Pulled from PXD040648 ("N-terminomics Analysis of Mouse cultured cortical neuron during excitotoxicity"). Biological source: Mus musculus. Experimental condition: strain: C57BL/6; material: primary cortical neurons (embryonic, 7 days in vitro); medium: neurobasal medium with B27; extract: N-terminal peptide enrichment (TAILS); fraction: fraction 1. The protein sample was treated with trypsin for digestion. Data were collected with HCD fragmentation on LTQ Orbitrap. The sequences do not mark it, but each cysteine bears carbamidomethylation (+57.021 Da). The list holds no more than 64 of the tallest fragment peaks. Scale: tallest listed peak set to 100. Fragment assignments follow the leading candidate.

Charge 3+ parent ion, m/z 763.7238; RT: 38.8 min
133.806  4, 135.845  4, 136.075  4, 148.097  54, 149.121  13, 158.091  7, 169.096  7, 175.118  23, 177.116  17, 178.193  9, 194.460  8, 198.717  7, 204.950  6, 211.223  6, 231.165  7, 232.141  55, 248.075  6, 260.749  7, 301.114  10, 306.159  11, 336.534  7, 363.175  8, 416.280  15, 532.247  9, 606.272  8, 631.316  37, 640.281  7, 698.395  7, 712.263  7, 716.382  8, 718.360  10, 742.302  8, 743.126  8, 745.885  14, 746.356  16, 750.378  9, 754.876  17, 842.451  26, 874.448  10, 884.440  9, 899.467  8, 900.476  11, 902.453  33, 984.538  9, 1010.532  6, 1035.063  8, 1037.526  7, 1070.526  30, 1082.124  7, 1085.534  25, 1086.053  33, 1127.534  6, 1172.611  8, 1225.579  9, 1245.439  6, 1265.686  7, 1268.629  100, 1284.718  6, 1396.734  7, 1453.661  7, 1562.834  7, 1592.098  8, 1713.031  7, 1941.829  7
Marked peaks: y1 = 175.12, y2 = 232.14, y5 = 532.25, y6 = 631.32, y7 = 746.36, y10 = 1070.53, y12 = 1268.63, y16²⁺ = 842.45, y17²⁺ = 899.47, y21²⁺ = 1085.53, b2 = 177.12, b3 = 306.16, b4 = 363.18, b6 = 606.27, y1-NH3 = 158.09, a2 = 149.12, PA internal = 169.10, GEN internal = 301.11, PASK(me2+4) internal = 416.28
Proposed peptide: (me2+4)-SGEGENPASK(me2+4)PTPVQDVQGDGR (prob. 90%)
Modified residues: a deuterated dimethyl label on the N-terminus and a deuterated dimethyl label on K10 | Calculated mass: 2288.1484 Da | Mass error: +0.5 ppm | Matched intensity: 49% | Cleavages seen: 13 of 21 | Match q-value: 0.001 | Protein match: Platelet-activating factor acetylhydrolase IB subunit alpha1 (Pafah1b3, Q61205) | Order not fixed by the main ion series: P7-K10, P11-T12, P13-Q15, Q18-D20